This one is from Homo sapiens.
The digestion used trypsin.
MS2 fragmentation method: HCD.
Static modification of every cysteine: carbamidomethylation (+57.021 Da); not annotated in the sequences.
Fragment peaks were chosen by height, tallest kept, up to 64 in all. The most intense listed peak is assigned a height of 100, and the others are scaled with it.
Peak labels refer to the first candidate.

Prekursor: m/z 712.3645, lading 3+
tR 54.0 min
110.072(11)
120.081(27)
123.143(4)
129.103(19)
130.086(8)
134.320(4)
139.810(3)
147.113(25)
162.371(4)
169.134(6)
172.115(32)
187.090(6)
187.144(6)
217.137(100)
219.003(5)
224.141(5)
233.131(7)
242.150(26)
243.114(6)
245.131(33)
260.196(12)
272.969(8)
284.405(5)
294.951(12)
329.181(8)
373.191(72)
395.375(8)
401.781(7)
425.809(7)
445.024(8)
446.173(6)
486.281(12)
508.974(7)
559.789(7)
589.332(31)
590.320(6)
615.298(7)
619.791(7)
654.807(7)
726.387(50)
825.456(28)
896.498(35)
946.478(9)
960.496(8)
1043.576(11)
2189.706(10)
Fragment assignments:
* 147.113 = y(1) +K
* 260.196 = y(2) +L
* 589.332 = y(5) +NSQ
* 726.387 = y(6) +H
* 825.456 = y(7) +V
* 896.498 = y(8) +A
* 1043.576 = y(9) +F
* 245.131 = b(2) +ML
* 373.191 = b(3) +Q
* 486.281 = b(4) +L
* 129.103 = y(1)-H2O
* 130.086 = y(1)-NH3
* 217.137 = a(2)
* 242.150 = internal LQ
* 329.181 = internal TIN
* 110.072 = imm(H)
* 120.081 = imm(F)
Peptide call: MLQLMTINM[Oxidation]FAVHNSQLK
Confidence: 0.50
Competing matches: MLQLM[Oxidation]TINMFAVHNSQLK [0.45]
Neutral mass: 2134.072 Da